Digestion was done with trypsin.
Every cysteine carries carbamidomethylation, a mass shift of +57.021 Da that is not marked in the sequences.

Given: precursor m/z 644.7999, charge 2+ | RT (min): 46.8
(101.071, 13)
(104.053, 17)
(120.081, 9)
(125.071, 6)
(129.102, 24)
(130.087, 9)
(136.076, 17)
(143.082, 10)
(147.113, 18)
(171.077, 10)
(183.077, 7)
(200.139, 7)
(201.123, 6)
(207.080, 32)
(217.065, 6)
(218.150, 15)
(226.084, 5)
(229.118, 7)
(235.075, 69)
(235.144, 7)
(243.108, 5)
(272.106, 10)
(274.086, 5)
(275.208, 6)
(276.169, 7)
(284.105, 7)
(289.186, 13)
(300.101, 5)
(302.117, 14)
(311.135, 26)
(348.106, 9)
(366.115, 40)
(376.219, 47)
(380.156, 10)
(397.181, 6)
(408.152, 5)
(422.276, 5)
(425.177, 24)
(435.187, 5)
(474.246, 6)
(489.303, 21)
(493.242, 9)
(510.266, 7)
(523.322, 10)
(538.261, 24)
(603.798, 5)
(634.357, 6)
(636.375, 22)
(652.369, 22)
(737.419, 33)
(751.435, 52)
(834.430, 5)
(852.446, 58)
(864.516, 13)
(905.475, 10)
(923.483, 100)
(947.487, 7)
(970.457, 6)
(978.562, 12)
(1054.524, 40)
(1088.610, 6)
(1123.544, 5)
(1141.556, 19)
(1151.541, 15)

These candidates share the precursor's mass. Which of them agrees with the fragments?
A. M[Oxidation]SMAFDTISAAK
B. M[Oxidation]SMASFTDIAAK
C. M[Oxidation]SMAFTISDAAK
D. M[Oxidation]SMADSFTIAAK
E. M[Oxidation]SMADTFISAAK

E, peptide M[Oxidation]SMADTFISAAK. Ion types: b and y; matched: 11 for A, 9 for B, 9 for C, 10 for D and 13 for E.

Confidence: 0.99
Peak assignments: [(147.11, "y1"), (218.15, "y2"), (289.19, "y3"), (376.22, "y4"), (489.30, "y5"), (636.38, "y6"), (737.42, "y7"), (852.45, "y8"), (923.48, "y9"), (1054.52, "y10"), (1141.56, "y11"), (235.08, "b2"), (366.12, "b3"), (129.10, "y1-H2O"), (130.09, "y1-NH3"), (200.14, "y2-H2O"), (201.12, "y2-NH3"), (834.43, "y8-H2O"), (905.48, "y9-H2O"), (1123.54, "y11-H2O"), (171.08, "b2-CH4SO"), (217.07, "b2-H2O"), (302.12, "b3-CH4SO"), (348.11, "b3-H2O"), (207.08, "a2"), (143.08, "internal AA"), (435.19, "internal ADTF"), (104.05, "imm M"), (120.08, "imm F")]